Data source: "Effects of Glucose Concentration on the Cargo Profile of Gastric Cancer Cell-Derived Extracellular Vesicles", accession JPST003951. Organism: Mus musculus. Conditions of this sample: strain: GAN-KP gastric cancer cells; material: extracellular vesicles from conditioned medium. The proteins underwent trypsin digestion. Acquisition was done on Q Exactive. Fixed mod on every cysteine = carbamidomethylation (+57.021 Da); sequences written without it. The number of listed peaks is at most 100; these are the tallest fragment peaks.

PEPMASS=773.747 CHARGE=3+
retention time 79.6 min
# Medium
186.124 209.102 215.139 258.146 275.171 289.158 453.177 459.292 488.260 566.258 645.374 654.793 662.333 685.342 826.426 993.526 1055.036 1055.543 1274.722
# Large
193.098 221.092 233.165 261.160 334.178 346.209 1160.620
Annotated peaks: {"y2 +QK": 275.171, "y3 +A": 346.209, "y4 +L": 459.292, "y5 +W": 645.374, "y10": 1160.620, "y17++": 993.526, "b2 +GY": 221.092, "b3 +I": 334.178, "y2-NH3": 258.146, "a2": 193.098, "internal-AH": 209.102, "internal-IT": 215.139, "internal-IF-CO": 233.165, "internal-IF": 261.160, "internal-DEAH": 453.177}
Best candidate: GYIFIDEAHITEALTWLAQK
ID confidence: very likely
Modifications: none
Chemical formula: C109H163N25O31
Theoretical neutral mass: 2318.1947 Da
Share of listed intensity explained: 74%
Bond coverage: 7 of 19
Source protein: Alpha-2-macroglobulin (A2M, Q7SIH1)